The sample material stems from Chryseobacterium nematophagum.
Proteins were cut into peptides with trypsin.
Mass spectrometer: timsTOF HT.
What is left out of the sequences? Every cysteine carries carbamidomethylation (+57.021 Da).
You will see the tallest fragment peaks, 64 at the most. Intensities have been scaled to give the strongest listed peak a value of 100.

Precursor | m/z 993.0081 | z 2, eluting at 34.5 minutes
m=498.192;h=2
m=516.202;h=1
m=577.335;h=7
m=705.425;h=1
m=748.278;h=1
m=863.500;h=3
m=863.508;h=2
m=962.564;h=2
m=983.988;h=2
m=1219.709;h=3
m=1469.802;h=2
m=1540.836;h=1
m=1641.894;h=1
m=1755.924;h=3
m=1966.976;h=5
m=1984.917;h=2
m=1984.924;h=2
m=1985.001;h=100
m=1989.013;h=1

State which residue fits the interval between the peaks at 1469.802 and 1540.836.
The observed gap, 71.034, agrees with the residue mass of alanine (A), 71.037.

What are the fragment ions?
1985.00 precursor
577.34 y5
863.50 y8
1219.71 y12
1755.92 y17
983.99 precursor-H2O(2+)
498.19 b5-H2O
962.56 y9
1469.80 y14
748.28 b7-H2O
705.43 y6
516.20 b5
1540.84 y15
1641.89 y16

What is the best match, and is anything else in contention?
NDNTASYGSIVSAKPIGYK
Posterior probability: 0.99

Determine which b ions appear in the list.
b5.